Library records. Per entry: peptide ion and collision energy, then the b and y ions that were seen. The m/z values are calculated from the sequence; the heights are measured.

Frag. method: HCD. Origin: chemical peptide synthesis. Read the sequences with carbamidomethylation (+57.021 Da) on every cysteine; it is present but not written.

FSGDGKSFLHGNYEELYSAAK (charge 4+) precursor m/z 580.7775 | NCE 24
peak 147.113 / 6 "y1", peak 218.150 / 4 "y2", peak 235.108 / 13 "b2", peak 270.145 / 15 "y5++", peak 289.187 / 7 "y3",
peak 326.687 / 12 "y6++", peak 376.219 / 42 "y4", peak 391.208 / 1 "y7++", peak 407.156 / 6 "b4", peak 464.178 / 1 "b5",
peak 470.886 / 1 "b13+++", peak 513.900 / 18 "b14+++", peak 538.762 / 3 "b10++", peak 539.282 / 100 "y5", peak 556.914 / 12 "b15+++",
peak 592.273 / 1 "b6", peak 594.609 / 1 "b16+++", peak 624.294 / 13 "b12++", peak 638.651 / 9 "y17+++", peak 652.366 / 39 "y6",
peak 696.001 / 18 "y19+++", peak 705.826 / 39 "b13++", peak 725.011 / 27 "y20+++", peak 725.332 / 30 "b20+++", peak 747.865 / 1 "y13++",
peak 770.347 / 52 "b14++", peak 781.409 / 33 "y7", peak 821.399 / 3 "y14++", peak 826.373 / 9 "b8", peak 834.868 / 96 "b15++",
peak 864.915 / 1 "y15++", peak 891.410 / 30 "b16++", peak 910.452 / 1 "y8"

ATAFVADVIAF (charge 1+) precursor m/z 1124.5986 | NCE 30
peak 173.092 / 7 "b2", peak 244.129 / 11 "b3", peak 391.198 / 57 "b4", peak 490.266 / 69 "b5", peak 561.303 / 28 "b6",
peak 676.330 / 100 "b7", peak 775.398 / 52 "b8", peak 888.483 / 11 "b9"

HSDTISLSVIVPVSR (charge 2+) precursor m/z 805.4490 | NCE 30
peak 175.119 / 8 "y1", peak 225.098 / 61 "b2", peak 340.125 / 28 "b3", peak 441.173 / 24 "b4", peak 458.272 / 79 "y4",
peak 554.257 / 30 "b5", peak 557.341 / 24 "y5", peak 641.289 / 15 "b6", peak 670.425 / 30 "y6", peak 754.373 / 12 "b7",
peak 769.493 / 23 "y7", peak 841.405 / 13 "b8", peak 856.525 / 65 "y8", peak 940.473 / 10 "b9", peak 969.609 / 28 "y9",
peak 1053.557 / 15 "b10", peak 1056.641 / 100 "y10", peak 1152.626 / 26 "b11", peak 1169.725 / 20 "y11", peak 1270.773 / 22 "y12",
peak 1385.800 / 36 "y13", peak 1472.832 / 36 "y14"

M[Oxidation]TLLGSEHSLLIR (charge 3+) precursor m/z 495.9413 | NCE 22
peak 175.119 / 1 "y1", peak 249.090 / 25 "b2", peak 362.174 / 11 "b3", peak 369.735 / 7 "y6++", peak 401.287 / 1 "y3",
peak 443.210 / 1 "b8++", peak 475.258 / 9 "b4", peak 477.772 / 7 "y8++", peak 486.726 / 1 "b9++", peak 506.283 / 91 "y9++",
peak 514.371 / 2 "y4", peak 562.825 / 100 "y10++", peak 601.403 / 8 "y5", peak 619.367 / 82 "y11++", peak 669.891 / 25 "y12++",
peak 738.462 / 1 "y6", peak 1011.558 / 3 "y9"

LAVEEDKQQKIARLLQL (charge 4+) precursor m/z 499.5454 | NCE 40
peak 132.102 / 62 "y1", peak 185.128 / 100 "b2", peak 260.160 / 12 "y2", peak 284.197 / 6 "b3", peak 373.245 / 4 "y3",
peak 585.312 / 4 "b10++", peak 642.430 / 14 "y5", peak 669.933 / 21 "y11++", peak 713.467 / 89 "y6", peak 755.423 / 5 "b13++",
peak 791.967 / 26 "y13++", peak 811.965 / 7 "b14++", peak 826.551 / 75 "y7", peak 856.489 / 28 "y14++", peak 954.646 / 41 "y8",
peak 1082.704 / 39 "y9", peak 1210.763 / 24 "y10"

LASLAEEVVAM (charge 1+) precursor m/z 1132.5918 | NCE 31
peak 185.128 / 20 "b2", peak 272.160 / 59 "b3", peak 385.245 / 17 "b4", peak 456.282 / 40 "b5", peak 585.324 / 47 "b6",
peak 714.367 / 100 "b7", peak 813.435 / 78 "b8", peak 912.504 / 17 "b9", peak 983.541 / 8 "b10"

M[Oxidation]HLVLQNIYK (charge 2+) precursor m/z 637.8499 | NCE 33
peak 147.113 / 33 "y1", peak 285.102 / 100 "b2", peak 310.176 / 65 "y2", peak 369.702 / 4 "b6++", peak 398.186 / 61 "b3",
peak 423.260 / 10 "y3", peak 426.723 / 11 "b7++", peak 483.266 / 3 "b8++", peak 497.254 / 35 "b4", peak 537.303 / 18 "y4",
peak 564.332 / 28 "y9++", peak 610.338 / 20 "b5", peak 665.362 / 19 "y5", peak 738.397 / 17 "b6", peak 778.446 / 47 "y6",
peak 852.440 / 37 "b7", peak 877.514 / 76 "y7", peak 965.524 / 17 "b8", peak 990.598 / 77 "y8", peak 1127.657 / 9 "y9"

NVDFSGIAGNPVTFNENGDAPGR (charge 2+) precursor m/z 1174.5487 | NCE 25
peak 175.119 / 3 "y1", peak 214.119 / 8 "b2", peak 232.140 / 2 "y2", peak 329.146 / 12 "b3", peak 329.193 / 43 "y3",
peak 400.230 / 25 "y4", peak 476.214 / 7 "b4", peak 515.257 / 2 "y5", peak 563.246 / 7 "b5", peak 572.279 / 9 "y6",
peak 620.267 / 12 "b6", peak 686.322 / 12 "y7", peak 687.326 / 5 "y13++", peak 733.352 / 27 "b7", peak 744.347 / 2 "y14++",
peak 804.389 / 20 "b8", peak 808.377 / 2 "y16++", peak 815.364 / 8 "y8", peak 861.410 / 9 "b9", peak 893.429 / 3 "y18++",
peak 929.407 / 30 "y9", peak 936.945 / 3 "y19++", peak 975.453 / 26 "b10", peak 1010.480 / 4 "y20++", peak 1067.993 / 4 "y21++",
peak 1072.506 / 2 "b11", peak 1076.476 / 21 "y10", peak 1171.574 / 11 "b12", peak 1177.523 / 46 "y11", peak 1272.622 / 5 "b13",
peak 1276.592 / 4 "y12", peak 1373.644 / 100 "y13", peak 1419.690 / 3 "b14", peak 1487.687 / 13 "y14", peak 1533.733 / 2 "b15",
peak 1544.709 / 41 "y15", peak 1615.746 / 45 "y16", peak 1728.830 / 3 "y17", peak 1785.851 / 8 "y18", peak 1872.883 / 5 "y19"